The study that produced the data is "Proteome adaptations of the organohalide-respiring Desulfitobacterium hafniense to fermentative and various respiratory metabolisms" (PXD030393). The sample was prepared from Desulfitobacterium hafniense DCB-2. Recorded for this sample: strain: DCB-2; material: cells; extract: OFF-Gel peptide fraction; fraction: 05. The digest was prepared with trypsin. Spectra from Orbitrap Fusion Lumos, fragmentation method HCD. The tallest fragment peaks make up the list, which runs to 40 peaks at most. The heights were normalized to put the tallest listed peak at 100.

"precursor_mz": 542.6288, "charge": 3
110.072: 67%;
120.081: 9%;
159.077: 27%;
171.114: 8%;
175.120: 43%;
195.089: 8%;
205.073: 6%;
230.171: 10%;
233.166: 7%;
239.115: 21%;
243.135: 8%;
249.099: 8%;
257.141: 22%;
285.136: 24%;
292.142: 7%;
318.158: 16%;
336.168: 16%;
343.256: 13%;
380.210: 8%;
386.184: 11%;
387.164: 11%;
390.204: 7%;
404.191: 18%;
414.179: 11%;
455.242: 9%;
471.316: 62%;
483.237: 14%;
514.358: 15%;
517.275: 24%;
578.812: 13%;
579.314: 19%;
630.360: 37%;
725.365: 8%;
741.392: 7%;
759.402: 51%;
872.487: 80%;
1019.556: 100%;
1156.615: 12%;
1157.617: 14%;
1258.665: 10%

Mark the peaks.
175.12 (y1+ +R) | 404.19 (y3+ +ND) | 517.28 (y4+ +L) | 630.36 (y5+ +L) | 759.40 (y6+ +E) | 872.49 (y7+ +I) | 1019.56 (y8+ +F) | 1156.62 (y9+ +H) | 578.81 (y9++) | 159.08 (b2+ +TG) | 386.18 (y3-H2O+) | 387.16 (y3-NH3+) | 741.39 (y6-H2O+) | 171.11 (int(GI)) | 239.12 (int(TH)) | 243.14 (int(IE)) | 257.14 (int(HF-CO)) | 285.14 (int(HF)) | 318.16 (int(PTH-H2O)) | 336.17 (int(PTH)) | 390.20 (int(FIE)) | 483.24 (int(PTHF)) | 725.37 (int(PTHFIE)) | 110.07 (immonium H) | 120.08 (immonium F) | 1157.62 (y9+ 13C)

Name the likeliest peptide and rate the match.
- TGIPTHFIELLNDR (confidence 0.99)

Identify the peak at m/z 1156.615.
m/z: 1156.615 | Ion: y9+ | Description: the last 9 residues (HFIELLNDR), charge 1+